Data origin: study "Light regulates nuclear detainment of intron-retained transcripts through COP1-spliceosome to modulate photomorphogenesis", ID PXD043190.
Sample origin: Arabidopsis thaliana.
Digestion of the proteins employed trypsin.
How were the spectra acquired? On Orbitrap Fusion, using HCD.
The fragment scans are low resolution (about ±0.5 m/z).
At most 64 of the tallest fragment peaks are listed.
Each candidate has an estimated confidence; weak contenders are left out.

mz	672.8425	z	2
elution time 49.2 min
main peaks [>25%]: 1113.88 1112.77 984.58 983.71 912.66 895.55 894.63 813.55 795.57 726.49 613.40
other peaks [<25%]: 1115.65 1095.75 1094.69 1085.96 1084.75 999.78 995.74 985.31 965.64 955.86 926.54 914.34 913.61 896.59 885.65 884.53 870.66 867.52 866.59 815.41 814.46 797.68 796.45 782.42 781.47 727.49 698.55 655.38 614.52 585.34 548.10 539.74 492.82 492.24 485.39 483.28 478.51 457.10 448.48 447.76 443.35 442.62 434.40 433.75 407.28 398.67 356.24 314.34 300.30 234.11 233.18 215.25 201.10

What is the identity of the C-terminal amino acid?
The residue is threonine (T).

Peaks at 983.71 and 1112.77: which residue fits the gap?
Gap 129.06: glutamate (E), residue mass 129.04.

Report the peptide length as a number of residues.
12 residues long.

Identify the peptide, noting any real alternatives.
* AFHEQLSVAEIT, high

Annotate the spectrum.
b(2)-H2O = 201.10, y(2)-H2O = 215.25, y(2) = 233.18, b(3) = 356.24, b(8)²⁺ = 457.10, b(4) = 485.39, a(5) = 585.34, b(5) = 613.40, b(5) M+1 = 614.52, a(6) = 698.55, b(6) = 726.49, b(6) M+1 = 727.49, b(7)-H2O = 795.57, b(7)-H2O M+1 = 796.45, b(7) = 813.55, b(7) M+1 = 814.46, a(8) = 884.53, b(8)-H2O = 894.63, b(8) = 912.66, b(8) M+1 = 913.61, b(9)-H2O = 965.64, b(9) = 983.71, b(9) M+1 = 984.58, a(10) = 1084.75, b(10)-H2O = 1094.69, b(10) = 1112.77, b(10) M+1 = 1113.88